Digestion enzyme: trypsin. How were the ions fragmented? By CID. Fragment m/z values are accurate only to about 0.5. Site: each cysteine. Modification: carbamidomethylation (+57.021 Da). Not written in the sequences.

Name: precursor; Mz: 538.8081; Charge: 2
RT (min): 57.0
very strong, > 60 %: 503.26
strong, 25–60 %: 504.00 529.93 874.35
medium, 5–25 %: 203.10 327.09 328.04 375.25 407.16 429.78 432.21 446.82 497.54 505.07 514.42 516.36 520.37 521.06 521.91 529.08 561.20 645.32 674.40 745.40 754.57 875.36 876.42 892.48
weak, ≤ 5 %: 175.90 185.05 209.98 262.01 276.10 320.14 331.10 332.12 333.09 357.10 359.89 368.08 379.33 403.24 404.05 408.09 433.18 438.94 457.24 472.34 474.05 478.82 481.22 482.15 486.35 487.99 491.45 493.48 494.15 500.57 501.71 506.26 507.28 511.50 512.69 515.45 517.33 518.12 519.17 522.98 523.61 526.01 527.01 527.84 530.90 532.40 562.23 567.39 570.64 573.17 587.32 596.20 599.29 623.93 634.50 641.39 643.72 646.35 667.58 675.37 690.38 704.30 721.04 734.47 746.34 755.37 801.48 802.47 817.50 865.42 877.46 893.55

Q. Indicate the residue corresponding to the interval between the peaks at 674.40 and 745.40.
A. Between the peaks lies a gap of 71.00, matching alanine (A), for which the residue mass is 71.04.

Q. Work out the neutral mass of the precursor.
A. 1075.602 Da, i.e. (m/z − 1.00728) × 2.

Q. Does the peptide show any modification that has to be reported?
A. The answer is no.

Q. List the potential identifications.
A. ALFAIEGVTR
Certainty: very strong, 99%

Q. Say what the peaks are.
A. 276.10 = y2 | 432.21 = y4 | 561.20 = y5 | 674.40 = y6 | 745.40 = y7 | 892.48 = y8 | 446.82 = y8 2+ | 503.26 = y9 2+ | 185.05 = b2 | 403.24 = b4 | 516.36 = b5 | 645.32 = b6 | 801.48 = b8 | 529.93 = prec-H2O 2+ | 433.18 = y4 isotope | 517.33 = b5 isotope | 562.23 = y5 isotope | 646.35 = b6 isotope | 675.37 = y6 isotope | 802.47 = b8 isotope | 893.55 = y8 isotope

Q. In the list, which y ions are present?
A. y2, y4, y5, y6, y7, y8 and y9.